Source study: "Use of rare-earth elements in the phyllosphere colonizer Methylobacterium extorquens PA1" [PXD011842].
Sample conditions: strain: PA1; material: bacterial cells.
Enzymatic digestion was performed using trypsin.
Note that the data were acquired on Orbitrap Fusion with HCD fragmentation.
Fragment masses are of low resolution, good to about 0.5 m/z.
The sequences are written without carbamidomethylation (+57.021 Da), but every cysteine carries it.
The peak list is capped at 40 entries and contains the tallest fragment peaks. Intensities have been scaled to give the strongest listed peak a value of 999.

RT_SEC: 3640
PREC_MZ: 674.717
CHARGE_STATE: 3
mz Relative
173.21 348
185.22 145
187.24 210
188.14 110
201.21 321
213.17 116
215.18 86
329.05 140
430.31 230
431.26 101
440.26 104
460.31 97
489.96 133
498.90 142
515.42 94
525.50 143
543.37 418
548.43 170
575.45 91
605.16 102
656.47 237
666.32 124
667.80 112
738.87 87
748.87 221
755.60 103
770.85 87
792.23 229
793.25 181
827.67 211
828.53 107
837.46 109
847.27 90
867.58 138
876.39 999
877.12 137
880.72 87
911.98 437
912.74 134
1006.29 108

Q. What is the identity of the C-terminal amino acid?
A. Arginine, i.e. R.

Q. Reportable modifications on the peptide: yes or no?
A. Nope.

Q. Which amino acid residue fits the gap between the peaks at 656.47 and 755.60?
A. The residue mass of valine (V) is 99.07, which matches the gap of 99.13.

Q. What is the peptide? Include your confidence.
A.
1. SLAPASATRDPTVVLLTPGR (very high, 99%)

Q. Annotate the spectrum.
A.
430.31	y4
543.37	y5
656.47	y6
755.60	y7
748.87	y14^2+
792.23	y15^2+
827.67	y16^2+
876.39	y17^2+
911.98	y18^2+
201.21	b2
440.26	b5
215.18	y2-NH3
837.46	b9-H2O
173.21	a2
329.05	y6^2+ or y3